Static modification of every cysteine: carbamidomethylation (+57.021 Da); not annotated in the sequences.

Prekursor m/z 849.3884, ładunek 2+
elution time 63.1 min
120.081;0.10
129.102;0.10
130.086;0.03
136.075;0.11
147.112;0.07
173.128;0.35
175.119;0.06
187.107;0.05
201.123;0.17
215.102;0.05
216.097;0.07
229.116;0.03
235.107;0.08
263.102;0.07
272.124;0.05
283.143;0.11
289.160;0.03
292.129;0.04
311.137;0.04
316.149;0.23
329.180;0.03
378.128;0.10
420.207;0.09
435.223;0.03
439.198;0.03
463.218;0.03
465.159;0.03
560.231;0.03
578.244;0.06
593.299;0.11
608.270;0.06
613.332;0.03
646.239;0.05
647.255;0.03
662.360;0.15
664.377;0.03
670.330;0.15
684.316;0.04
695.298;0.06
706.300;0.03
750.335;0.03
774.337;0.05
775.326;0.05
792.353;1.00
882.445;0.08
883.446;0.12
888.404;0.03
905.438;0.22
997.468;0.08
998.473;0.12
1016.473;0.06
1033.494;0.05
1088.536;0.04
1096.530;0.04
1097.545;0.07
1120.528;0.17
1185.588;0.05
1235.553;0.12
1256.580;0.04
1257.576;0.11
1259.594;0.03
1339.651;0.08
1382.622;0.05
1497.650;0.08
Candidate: SIDFDSQLPSGMSGEK
Reliability: 0.99
Also possible: none in contention
Modified residues: none | Formula: C71H112N18O28S | Monoisotopic mass: 1696.7614 Da | Measured neutral mass: 1696.762 Da | Residues the ladder does not order: S1-I2, G11-M12, S13-E15
Assignments: 120.081 = immonium F | 129.102 = y1-H2O+ | 130.086 = y1-NH3+ | 147.112 = y1+ | 173.128 = a2+ | 201.123 = b2+ | 216.097 = int. SQ | 229.116 = int. ID | 235.107 = int. DF-CO | 263.102 = int. DF | 316.149 = b3+ | 329.180 = int. SQL | 378.128 = int. DFD | 420.207 = y4+ | 435.223 = a4+ | 463.218 = b4+ | 465.159 = int. DFDS | 560.231 = b5-H2O+ | 578.244 = b5+ | 608.270 = y6+ | 695.298 = y7+ | 774.337 = y8-H2O+ | 775.326 = b7-H2O+ | 792.353 = y8+ | 888.404 = b8-H2O+ | 905.438 = y9+ | 1016.473 = y10-NH3+ | 1033.494 = y10+ | 1120.528 = y11+ | 1235.553 = y12+ | 1382.622 = y13+ | 1497.650 = y14+

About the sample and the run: Origin (species): Nasonia vitripennis. Digestion enzyme: trypsin. Instrument = Q Exactive HF.